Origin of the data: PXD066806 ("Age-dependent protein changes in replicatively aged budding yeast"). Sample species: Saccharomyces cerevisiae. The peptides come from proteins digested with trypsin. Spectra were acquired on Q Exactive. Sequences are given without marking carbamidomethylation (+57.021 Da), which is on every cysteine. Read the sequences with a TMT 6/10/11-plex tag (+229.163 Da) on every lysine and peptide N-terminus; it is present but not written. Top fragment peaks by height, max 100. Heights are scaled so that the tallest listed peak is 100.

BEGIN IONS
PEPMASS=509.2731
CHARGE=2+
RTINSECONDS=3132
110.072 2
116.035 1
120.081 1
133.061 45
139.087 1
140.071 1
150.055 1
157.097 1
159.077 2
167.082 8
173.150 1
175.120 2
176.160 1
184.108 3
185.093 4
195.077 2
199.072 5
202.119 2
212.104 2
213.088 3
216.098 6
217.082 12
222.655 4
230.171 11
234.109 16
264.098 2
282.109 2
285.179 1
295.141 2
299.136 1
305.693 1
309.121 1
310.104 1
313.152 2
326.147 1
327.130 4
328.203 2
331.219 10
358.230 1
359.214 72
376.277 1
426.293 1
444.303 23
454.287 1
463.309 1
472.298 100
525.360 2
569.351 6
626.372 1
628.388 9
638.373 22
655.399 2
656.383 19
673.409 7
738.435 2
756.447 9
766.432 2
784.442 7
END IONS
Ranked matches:
1. EIPSQTN [very high, 99%]
PTMs: only the fixed ones
Molecular formula: C40[13C]4H73N10[15N]O16
Theoretical neutral mass: 1016.5341 Da
Bond coverage: 6 of 6
Species: Saccharomyces cerevisiae
Cleavage: one end was not made by the enzyme
Residues the ladder does not order: none
Peak assignments:
* 133.061 = y1
* 234.109 = y2
* 359.214 = b1
* 472.298 = b2
* 569.351 = b3
* 656.383 = b4
* 784.442 = b5
* 116.035 = y1-NH3
* 216.098 = y2-H2O
* 217.082 = y2-NH3
* 454.287 = b2-H2O
* 638.373 = b4-H2O
* 766.432 = b5-H2O
* 331.219 = a1
* 444.303 = a2
* 628.388 = a4
* 756.447 = a5
* 157.097 = int(PS-CO)
* 167.082 = int(PS-H2O)
* 185.093 = int(PS)
* 295.141 = int(PSQ-H2O)
* 313.152 = int(PSQ)
* 230.171 = tag ion